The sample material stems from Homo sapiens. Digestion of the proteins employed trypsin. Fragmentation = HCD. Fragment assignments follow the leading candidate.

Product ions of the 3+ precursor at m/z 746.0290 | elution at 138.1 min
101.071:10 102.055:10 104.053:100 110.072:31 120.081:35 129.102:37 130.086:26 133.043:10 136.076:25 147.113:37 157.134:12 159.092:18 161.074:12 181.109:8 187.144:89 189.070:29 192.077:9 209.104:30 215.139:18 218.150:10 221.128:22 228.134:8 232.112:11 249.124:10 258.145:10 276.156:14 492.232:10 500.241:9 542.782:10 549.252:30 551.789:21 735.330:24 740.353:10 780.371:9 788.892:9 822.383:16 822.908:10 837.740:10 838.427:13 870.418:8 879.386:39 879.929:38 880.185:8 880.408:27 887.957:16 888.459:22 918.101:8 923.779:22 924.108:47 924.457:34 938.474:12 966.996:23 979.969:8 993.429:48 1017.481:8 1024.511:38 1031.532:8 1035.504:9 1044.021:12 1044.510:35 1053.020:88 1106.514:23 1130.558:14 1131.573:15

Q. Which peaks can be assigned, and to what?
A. y1+ +K = 147.113; y2+ +E = 276.156; y4+ +SE = 492.232; y5+ +G = 549.252; y6+ +W = 735.330; y8+ +GS = 879.386; y9+ +N = 993.429; y10+ +L = 1106.514; y14++ = 788.892; y15++ +V = 838.427; y16++ +V = 887.957; y17++ +T = 938.474; y18++ +G = 966.996; y19++ +N[+0.9840] = 1024.511; y20++ +G = 1053.020; b2+ +MG = 189.070; b10+ = 1017.481; b11+ +L = 1130.558; y1-H2O+ = 129.102; y1-NH3+ = 130.086; y2-H2O+ = 258.145; y14-NH3++ = 780.371; y20-H2O++ = 1044.021; y20-NH3++ = 1044.510; b10-H2O++ = 500.241; a2+ = 161.074; precursor-NH3+++ = 740.353; int. LN = 228.134; imm E = 102.055; imm M = 104.053; imm W = 159.092; y16++ M+1 = 888.459

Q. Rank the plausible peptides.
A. MGN[+0.9840]GTVVRNSLLNGSWGSEEK (confidence 0.99)

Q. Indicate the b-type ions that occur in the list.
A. b2, b10 and b11.

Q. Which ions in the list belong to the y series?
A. y1, y2, y4, y5, y6, y8, y9, y10, y14, y15, y16, y17, y18, y19 and y20.

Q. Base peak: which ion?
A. Assignment for m/z 104.053: imm M, i.e. the immonium ion of methionine.